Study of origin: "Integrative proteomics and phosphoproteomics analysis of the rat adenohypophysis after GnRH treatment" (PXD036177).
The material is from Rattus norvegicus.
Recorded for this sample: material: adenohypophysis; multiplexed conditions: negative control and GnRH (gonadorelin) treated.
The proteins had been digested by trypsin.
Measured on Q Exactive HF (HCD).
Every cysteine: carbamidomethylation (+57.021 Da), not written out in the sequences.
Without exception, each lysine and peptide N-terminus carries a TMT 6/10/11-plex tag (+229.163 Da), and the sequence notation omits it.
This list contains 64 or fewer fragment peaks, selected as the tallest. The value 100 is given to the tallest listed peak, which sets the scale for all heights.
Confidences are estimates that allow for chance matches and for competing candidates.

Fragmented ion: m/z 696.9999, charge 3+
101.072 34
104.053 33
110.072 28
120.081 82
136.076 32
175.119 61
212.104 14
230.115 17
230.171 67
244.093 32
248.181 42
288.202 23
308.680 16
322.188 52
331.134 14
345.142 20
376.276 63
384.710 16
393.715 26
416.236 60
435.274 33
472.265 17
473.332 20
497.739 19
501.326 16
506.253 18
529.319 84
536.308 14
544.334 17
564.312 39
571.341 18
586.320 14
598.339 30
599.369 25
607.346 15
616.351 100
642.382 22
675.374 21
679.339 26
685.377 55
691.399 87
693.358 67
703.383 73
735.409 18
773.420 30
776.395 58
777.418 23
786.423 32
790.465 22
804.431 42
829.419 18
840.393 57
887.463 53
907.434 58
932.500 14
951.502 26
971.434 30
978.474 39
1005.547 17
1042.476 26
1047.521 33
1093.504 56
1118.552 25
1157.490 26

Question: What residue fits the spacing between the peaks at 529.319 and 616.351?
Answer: The gap comes to 87.032. The residue that fits is serine (S), residue mass 87.032.

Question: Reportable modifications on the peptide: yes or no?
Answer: Yes - oxidation on M11.

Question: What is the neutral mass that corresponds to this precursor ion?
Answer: The neutral mass is 2087.978 Da, from (m/z − 1.00728) × 3.

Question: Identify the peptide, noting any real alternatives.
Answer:
1) GEISSTQDAMM(ox)EEIFR (very likely, 95%)
2) GEISSTQDAM(ox)MEEIFR (long shot, 5%)
Positional isomers that this scan does not fully resolve.

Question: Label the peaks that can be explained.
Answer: 175.119 is y(1); 322.188 is y(2); 435.274 is y(3); 564.312 is y(4); 693.358 is y(5); 840.393 is y(6); 971.434 is y(7); 1042.476 is y(8); 1157.490 is y(9); 416.236 is b(2); 529.319 is b(3); 616.351 is b(4); 703.383 is b(5); 804.431 is b(6); 1047.521 is b(8); 1118.552 is b(9); 776.395 is y(6)-CH4SO; 907.434 is y(7)-CH4SO; 978.474 is y(8)-CH4SO; 1093.504 is y(9)-CH4SO; 598.339 is b(4)-H2O; 685.377 is b(5)-H2O; 786.423 is b(6)-H2O; 501.326 is a(3); 212.104 is int TQ-H2O; 230.115 is int TQ; 244.093 is int QD; 345.142 is int TQD; 101.072 is imm(Q); 104.053 is imm(M); 120.081 is imm(F); 230.171 is intact tag

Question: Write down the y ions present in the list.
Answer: y1, y2, y3, y4, y5, y6, y7, y8 and y9.

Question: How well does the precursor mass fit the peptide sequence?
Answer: Since the calculated m/z is 696.9975, the error works out to +3.5 ppm.

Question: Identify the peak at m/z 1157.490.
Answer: Peak m/z 1157.490 -> y(9): the last 9 residues (DAMMEEIFR), charge 1+.